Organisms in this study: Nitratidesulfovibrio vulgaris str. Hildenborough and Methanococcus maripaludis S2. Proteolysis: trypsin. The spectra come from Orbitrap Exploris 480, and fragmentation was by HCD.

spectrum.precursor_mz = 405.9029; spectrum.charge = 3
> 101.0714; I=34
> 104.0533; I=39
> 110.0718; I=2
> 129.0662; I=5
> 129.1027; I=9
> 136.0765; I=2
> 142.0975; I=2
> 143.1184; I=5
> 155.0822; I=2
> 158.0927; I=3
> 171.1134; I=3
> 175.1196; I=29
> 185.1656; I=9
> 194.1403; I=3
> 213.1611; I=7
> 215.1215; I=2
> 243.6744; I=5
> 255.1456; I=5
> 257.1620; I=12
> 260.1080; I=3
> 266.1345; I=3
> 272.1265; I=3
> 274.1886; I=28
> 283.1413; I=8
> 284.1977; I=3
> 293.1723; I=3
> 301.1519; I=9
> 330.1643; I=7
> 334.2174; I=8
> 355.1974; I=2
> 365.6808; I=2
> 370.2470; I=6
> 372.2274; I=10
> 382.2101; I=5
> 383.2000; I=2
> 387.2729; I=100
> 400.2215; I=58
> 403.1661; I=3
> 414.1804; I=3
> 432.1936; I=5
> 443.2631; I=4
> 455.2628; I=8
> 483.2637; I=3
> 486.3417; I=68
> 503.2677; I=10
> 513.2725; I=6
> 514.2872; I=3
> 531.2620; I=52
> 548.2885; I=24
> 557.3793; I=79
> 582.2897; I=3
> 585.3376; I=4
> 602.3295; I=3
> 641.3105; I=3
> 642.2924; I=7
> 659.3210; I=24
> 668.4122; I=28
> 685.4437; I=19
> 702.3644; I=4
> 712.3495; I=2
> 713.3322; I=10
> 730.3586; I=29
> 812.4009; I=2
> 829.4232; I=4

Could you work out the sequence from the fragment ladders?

With a charge of 3+, the precursor at m/z 405.9029 amounts to 1214.687 Da as a neutral molecule.

y ions in order from the C-terminus, measured from water plus a proton (19.018):
y1 175.1196: +156.1018 = R
y2 274.1886: +99.0690 = V
y3 387.2729: +113.0843 = L/I
y4 486.3417: +99.0688 = V
y5 557.3793: +71.0376 = A
y6 685.4437: +128.0644 = Q
Last y ion to MH+: 530.25 = unidentified residues

b ladder, read from the N-terminal end, beginning with a proton (1.007):
b(n) 301.1519: +300.1446 = unidentified residues
b(n) 400.2215: +99.0696 = V
b(n) 531.2620: +131.0405 = M
b(n) 659.3210: +128.0590 = Q
b(n) 730.3586: +71.0376 = A
b(n) 829.4232: +99.0646 = V
Step from the final b ion to the whole peptide (MH+ - H2O): 368.26 = unidentified residues

Together the steps give [gap 300.1446]VMQAVLVR, with each open stretch written as its mass. Leu and Ile weigh the same, so both are written L.

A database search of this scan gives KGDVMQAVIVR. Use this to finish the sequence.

- KGD: calculated 300.143, observed 300.1446
The whole peptide comes to 1214.681 Da, against 1214.687 measured.

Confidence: confident, 99%
Peak labels:
- 101.0714: Imm-Q
- 104.0533: Imm-M
- 143.1184: int. AV-28
- 158.0927: y1-17
- 171.1134: int. AV
- 175.1196: y1
- 185.1656: int. VI-28
- 194.1403: y3^2
- 213.1611: int. VI
- 243.6744: y4^2
- 257.1620: y2-17
- 260.1080: int. MQ
- 266.1345: b5^2
- 272.1265: int. GDV
- 274.1886: y2
- 283.1413: b3-18
- 284.1977: int. AVI
- 301.1519: b3
- 330.1643: b6^2
- 365.6808: b7^2
- 370.2470: y3-17
- 372.2274: a4
- 382.2101: b4-18
- 387.2729: y3
- 400.2215: b4
- 403.1661: int. GDVM
- 486.3417: y4
- 503.2677: a5
- 531.2620: b5
- 557.3793: y5
- 641.3105: b6-18
- 642.2924: b6-17
- 659.3210: b6
- 668.4122: y6-17
- 685.4437: y6
- 702.3644: a7
- 712.3495: b7-18
- 713.3322: b7-17
- 730.3586: b7
- 812.4009: b8-17
- 829.4232: b8